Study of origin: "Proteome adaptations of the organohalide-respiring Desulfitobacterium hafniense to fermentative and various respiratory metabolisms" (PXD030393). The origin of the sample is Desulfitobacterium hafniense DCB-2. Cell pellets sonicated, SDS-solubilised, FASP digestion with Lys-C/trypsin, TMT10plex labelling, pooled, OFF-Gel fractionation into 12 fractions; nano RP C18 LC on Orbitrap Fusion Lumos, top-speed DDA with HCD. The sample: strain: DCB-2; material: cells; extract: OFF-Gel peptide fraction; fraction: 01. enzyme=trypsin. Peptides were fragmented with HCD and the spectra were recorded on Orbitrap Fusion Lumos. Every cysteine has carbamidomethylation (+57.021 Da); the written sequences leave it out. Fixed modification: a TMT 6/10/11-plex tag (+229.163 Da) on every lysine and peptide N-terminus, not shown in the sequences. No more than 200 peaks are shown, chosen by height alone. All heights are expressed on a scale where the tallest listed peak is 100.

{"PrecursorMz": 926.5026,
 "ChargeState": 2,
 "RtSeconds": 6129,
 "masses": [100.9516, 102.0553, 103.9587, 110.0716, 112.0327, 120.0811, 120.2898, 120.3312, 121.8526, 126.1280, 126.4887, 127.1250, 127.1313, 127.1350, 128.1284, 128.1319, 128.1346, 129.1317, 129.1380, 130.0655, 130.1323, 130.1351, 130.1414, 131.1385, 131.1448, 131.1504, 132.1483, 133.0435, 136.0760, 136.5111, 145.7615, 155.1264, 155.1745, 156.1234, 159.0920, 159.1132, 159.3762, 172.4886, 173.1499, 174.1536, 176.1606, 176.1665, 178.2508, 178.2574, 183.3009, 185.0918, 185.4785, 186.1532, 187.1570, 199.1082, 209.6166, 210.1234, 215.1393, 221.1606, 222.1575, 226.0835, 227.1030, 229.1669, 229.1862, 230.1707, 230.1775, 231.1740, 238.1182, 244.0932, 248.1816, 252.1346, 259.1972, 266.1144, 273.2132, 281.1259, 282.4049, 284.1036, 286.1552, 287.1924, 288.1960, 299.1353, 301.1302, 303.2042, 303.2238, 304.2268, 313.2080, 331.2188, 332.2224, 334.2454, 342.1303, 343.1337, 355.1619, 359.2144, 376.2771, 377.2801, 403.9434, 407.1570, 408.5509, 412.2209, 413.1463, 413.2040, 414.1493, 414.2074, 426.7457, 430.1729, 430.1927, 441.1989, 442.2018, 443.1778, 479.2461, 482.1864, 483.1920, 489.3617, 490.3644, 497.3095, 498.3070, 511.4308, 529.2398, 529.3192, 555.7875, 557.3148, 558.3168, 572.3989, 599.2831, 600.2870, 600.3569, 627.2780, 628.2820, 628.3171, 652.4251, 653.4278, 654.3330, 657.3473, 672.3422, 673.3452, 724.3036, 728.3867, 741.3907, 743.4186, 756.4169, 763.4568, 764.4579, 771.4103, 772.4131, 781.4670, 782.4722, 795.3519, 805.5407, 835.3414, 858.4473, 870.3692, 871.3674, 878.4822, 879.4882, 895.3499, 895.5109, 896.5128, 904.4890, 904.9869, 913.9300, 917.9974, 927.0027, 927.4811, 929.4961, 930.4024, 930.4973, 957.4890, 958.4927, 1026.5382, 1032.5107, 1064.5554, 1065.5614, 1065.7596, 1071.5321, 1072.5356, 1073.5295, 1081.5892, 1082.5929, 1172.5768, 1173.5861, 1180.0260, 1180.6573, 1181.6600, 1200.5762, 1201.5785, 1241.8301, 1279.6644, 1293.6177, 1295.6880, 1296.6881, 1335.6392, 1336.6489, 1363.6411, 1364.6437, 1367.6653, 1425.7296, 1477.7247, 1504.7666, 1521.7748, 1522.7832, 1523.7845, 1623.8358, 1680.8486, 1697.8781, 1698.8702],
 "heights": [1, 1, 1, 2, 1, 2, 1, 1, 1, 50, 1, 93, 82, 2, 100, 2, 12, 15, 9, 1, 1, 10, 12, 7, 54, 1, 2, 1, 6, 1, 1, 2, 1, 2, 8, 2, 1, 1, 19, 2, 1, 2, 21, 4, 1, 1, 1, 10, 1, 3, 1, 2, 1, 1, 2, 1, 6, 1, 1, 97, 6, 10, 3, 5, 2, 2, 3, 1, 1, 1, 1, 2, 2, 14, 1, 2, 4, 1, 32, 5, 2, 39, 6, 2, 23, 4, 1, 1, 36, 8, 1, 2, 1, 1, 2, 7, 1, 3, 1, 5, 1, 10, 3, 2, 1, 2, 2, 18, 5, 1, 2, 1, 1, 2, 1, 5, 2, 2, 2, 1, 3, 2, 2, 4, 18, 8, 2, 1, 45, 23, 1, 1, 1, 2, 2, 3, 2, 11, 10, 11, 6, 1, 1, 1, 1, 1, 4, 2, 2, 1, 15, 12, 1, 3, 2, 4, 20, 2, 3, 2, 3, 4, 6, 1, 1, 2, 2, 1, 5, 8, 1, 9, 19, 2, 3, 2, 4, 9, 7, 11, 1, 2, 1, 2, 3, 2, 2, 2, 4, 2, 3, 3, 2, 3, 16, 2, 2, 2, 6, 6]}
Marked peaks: 102.06 -> imm(E), 126.13 -> reporter, 127.13 -> reporter, 127.13 -> reporter, 127.14 -> reporter, 128.13 -> reporter, 128.13 -> reporter, 128.13 -> reporter, 129.13 -> reporter, 129.14 -> reporter, 130.13 -> reporter, 130.14 -> reporter, 130.14 -> reporter, 131.14 -> reporter, 131.14 -> reporter, 131.15 -> reporter, 132.15 -> reporter iso1, 136.08 -> imm(Y), 159.09 -> imm(W), 199.11 -> int(PE-CO), 226.08 -> int(NE-H2O), 227.10 -> int(PE), 230.17 -> cleaved tag, 231.17 -> cleaved tag iso1, 244.09 -> int(NE), 286.16 -> int(VW), 301.13 -> int(WN), 303.22 -> a1, 304.23 -> a1 iso1, 331.22 -> b1, 332.22 -> b1 iso1, 342.13 -> int(PED), 343.13 -> int(PED) iso1, 376.28 -> y1, 377.28 -> y1 iso1, 407.16 -> int(NEY), 430.17 -> int(WNE), 441.20 -> int(PEDV), 442.20 -> int(PEDV) iso1, 489.36 -> y2, 490.36 -> y2 iso1, 529.24 -> int(VWNE), 529.32 -> a3, 557.31 -> b3, 558.32 -> b3 iso1, 627.28 -> int(PEDVW), 628.28 -> int(PEDVW) iso1, 652.43 -> y3, 653.43 -> y3 iso1, 654.33 -> b4-H2O, 672.34 -> b4, 673.35 -> b4 iso1, 743.42 -> a5, 763.46 -> y4-H2O, 764.46 -> y4-H2O iso1, 771.41 -> b5, 772.41 -> b5 iso1, 781.47 -> y4, 782.47 -> y4 iso1, 878.48 -> y5-NH3, 895.51 -> y5, 896.51 -> y5 iso1, 929.50 -> a6, 930.50 -> a6 iso1, 957.49 -> b6, 1064.56 -> y6-NH3, 1065.56 -> y6-NH3 iso1, 1071.53 -> b7, 1081.59 -> y6, 1172.58 -> a8, 1180.66 -> y7, 1200.58 -> b8, 1295.69 -> y8, 1335.64 -> a9, 1336.65 -> a9 iso1, 1363.64 -> b9, 1504.77 -> y10-NH3, 1521.77 -> y10
Peptide: TPEDVWNEYLK - secure, 99%
Mass error: +4.7 ppm
Share of listed intensity explained: 74%
Backbone bonds with an ion: 9 of 10
From protein: Nitrate reductase (napA, B8G227)
Residues: 554-564
Species: Desulfitobacterium hafniense
Order not fixed by the main ion series: P2-E3